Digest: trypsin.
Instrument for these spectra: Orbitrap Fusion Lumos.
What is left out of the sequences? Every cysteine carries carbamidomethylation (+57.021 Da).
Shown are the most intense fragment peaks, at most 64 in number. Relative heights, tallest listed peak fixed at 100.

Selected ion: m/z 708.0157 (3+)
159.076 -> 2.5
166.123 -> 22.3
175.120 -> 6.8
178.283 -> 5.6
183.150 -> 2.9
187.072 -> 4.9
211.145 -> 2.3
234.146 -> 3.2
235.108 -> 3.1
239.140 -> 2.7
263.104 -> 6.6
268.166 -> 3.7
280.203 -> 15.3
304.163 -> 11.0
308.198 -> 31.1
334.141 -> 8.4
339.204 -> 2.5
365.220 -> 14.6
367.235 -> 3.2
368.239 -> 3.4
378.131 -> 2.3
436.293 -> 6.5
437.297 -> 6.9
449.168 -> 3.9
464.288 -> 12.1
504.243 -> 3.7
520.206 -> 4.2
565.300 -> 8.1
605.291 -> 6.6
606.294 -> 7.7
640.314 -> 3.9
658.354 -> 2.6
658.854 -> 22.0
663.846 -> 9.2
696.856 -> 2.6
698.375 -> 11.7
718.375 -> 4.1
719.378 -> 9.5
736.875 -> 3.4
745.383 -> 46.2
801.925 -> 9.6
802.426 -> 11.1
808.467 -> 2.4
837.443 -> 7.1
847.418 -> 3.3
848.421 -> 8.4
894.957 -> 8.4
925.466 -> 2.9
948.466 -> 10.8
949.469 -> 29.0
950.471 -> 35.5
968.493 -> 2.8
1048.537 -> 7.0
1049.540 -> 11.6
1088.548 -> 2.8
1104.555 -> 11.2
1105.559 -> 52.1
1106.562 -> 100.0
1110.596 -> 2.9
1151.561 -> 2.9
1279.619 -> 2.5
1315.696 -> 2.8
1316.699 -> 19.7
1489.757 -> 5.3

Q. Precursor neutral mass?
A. In daltons, 2121.025, from (m/z − 1.00728) × 3.

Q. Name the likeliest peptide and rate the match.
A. ADFDALPIQDEKDVPYASK 99%

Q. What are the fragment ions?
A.
  234.15 y2
  565.30 y5
  1151.56 y10
  1279.62 y11
  640.31 y11 2+
  696.86 y12 2+
  1489.76 y13
  745.38 y13 2+
  801.93 y14 2+
  837.44 y15 2+
  894.96 y16 2+
  968.49 y17 2+
  187.07 b2
  334.14 b3
  449.17 b4
  520.21 b5
  736.88 y13-NH3 2+
  159.08 a2
  802.43 y14 2+ 13C

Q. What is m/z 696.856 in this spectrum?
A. m/z 696.856 corresponds to y12 2+, i.e. the last 12 residues (IQDEKDVPYASK), charge 2+.

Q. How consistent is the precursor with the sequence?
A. The calculated m/z equals 708.0161; accordingly, the error equals -0.6 ppm.

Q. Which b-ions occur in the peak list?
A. b2, b3, b4 and b5.